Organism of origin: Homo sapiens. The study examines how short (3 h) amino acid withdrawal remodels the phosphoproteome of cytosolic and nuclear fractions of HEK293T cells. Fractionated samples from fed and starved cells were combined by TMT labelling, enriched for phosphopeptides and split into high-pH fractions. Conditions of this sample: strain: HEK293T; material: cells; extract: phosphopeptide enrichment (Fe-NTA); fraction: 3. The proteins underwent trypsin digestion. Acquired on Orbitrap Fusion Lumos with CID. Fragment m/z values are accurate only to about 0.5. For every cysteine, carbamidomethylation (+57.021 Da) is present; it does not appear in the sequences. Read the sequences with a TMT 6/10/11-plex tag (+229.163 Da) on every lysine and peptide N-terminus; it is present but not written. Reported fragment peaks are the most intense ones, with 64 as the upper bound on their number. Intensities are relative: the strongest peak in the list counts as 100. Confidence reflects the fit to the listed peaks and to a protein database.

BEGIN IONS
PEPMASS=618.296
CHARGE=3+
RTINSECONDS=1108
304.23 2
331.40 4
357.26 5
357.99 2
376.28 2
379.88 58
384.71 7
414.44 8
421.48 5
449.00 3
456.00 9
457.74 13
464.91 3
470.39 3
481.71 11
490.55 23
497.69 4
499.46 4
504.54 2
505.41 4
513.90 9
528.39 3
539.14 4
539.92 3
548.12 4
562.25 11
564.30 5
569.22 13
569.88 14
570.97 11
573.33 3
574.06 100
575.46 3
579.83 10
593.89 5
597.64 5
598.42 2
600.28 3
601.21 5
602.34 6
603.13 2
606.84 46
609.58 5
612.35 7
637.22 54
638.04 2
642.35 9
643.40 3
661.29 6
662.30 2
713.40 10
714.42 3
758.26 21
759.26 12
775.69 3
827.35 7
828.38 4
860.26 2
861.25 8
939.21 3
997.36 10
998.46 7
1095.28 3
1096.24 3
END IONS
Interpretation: GAVANANST[+79.9663]PPPYER
P(correct): 75%
Alternative assignments: GAVANANS[+79.9663]TPPPYER (prob. 25%)
Source protein: RNA-binding protein 14 (RBM14, Q96PK6)
Protein positions: 564-578
Species: Homo sapiens
Fragment annotation, taking the likeliest candidate:
y6^2 379.88
y6 758.26
b8^2 457.74
y6 iso1 759.26
b6 713.40
y8^2 513.90
b5 642.35
b7 827.35
y5 661.29
y4 564.30
b7 iso1 828.38
y7^2 470.39
b6 iso1 714.42
b4 528.39
y8-98^2 464.91
y2 304.23
y5 iso1 662.30